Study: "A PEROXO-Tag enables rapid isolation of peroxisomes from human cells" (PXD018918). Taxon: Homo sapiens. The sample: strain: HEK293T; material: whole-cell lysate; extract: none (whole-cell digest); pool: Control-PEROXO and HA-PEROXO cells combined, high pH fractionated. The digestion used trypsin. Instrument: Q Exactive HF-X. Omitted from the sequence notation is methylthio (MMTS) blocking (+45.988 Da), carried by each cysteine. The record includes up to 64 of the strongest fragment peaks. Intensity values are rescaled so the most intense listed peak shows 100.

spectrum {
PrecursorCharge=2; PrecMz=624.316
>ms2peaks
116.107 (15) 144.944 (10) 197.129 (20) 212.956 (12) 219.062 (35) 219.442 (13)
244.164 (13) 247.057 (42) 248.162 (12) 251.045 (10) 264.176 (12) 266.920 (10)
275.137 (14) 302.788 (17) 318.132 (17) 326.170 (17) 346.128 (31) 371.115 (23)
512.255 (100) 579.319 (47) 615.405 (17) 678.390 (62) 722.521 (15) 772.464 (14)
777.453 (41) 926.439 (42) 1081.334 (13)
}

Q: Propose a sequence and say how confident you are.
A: {"[Gln->pyro-Glu]-QIPCVVSMLTK": "very strong, 99%"}

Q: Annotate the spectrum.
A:
197.129: a2
219.062: int. PC-CO
247.057: int. PC
248.162: y2
346.128: int. PCV
512.255: y9²⁺
579.319: y5
678.390: y6
777.453: y7
926.439: y8

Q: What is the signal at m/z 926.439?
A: Peak m/z 926.439 -> y8: the last 8 residues (CVVSMLTK), charge 1+.

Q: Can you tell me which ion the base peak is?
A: m/z 512.255 = y9²⁺; the last 9 residues (PCVVSMLTK), charge 2+.

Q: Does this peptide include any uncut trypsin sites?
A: No missed sites.

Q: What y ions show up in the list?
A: y2, y5, y6, y7, y8 and y9.